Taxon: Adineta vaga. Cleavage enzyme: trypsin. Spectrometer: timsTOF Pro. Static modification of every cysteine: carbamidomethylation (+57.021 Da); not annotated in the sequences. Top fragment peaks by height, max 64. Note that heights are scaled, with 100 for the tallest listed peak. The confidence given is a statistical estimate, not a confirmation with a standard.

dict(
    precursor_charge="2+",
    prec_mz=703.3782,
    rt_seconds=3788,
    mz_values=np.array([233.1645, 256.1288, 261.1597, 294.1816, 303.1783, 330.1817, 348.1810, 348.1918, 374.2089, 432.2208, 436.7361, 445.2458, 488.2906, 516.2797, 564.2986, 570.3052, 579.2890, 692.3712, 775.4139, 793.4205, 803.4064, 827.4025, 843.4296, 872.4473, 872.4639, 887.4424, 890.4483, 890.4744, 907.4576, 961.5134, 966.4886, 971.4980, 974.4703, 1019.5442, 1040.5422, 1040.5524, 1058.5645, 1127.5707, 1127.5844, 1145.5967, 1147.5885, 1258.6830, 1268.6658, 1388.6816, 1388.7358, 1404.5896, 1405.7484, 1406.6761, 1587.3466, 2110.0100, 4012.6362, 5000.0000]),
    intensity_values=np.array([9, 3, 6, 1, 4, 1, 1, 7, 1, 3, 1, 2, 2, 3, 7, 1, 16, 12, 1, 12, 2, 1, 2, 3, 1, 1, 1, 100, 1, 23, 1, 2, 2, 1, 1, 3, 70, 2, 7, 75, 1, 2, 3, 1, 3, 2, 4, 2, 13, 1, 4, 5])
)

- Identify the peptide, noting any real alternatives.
  FISPAPTIFEQR (secure)

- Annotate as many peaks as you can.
  233.16 a2; 256.13 SPA internal; 261.16 b2; 303.18 y2; 330.18 b3-H2O; 348.19 b3; 432.22 y3; 436.74 y7-H2O^2; 445.25 b4; 488.29 a5; 516.28 b5; 564.30 y10-H2O^2; 579.29 y4; 692.37 y5; 775.41 y6-H2O; 793.42 y6; 872.46 y7-H2O; 890.47 y7; 961.51 y8; 1040.55 y9-H2O; 1058.56 y9; 1127.58 y10-H2O; 1145.60 y10; 1258.68 y11; 1405.75 parent

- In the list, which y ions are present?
  y2, y3, y4, y5, y6, y7, y8, y9, y10 and y11.

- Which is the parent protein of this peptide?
  Eukaryotic translation initiation factor 3 subunit L (EDS130_LOCUS2582, A0A813PKG2, Adineta ricciae), residues 394 to 405 (shared; other genes: 5).